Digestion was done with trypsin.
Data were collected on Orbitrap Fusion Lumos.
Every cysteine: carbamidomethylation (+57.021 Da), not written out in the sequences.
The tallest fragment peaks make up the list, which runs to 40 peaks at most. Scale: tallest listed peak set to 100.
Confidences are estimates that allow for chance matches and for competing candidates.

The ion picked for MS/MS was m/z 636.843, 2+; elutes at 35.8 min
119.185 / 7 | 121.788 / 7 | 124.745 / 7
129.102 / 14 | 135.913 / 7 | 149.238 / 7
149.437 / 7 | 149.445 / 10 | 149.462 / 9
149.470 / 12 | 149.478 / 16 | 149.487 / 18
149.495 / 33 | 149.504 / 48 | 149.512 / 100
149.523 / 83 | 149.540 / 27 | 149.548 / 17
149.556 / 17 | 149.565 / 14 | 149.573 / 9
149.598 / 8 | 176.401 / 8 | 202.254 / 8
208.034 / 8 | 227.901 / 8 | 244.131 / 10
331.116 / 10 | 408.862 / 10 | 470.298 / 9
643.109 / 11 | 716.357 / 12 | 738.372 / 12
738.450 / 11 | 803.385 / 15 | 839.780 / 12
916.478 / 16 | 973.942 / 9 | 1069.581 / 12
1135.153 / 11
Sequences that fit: {"DKILSPVDSGNK": "90%"}
Modified residues: none
Formula: C54H93N15O20
Cleavages seen: 4 of 11
Neutral mass: 1271.671 Da
Interpreted peaks: 716.357 [y7], 803.385 [y8], 916.478 [y9], 244.131 [b2], 470.298 [b4], 129.102 [y1-H2O]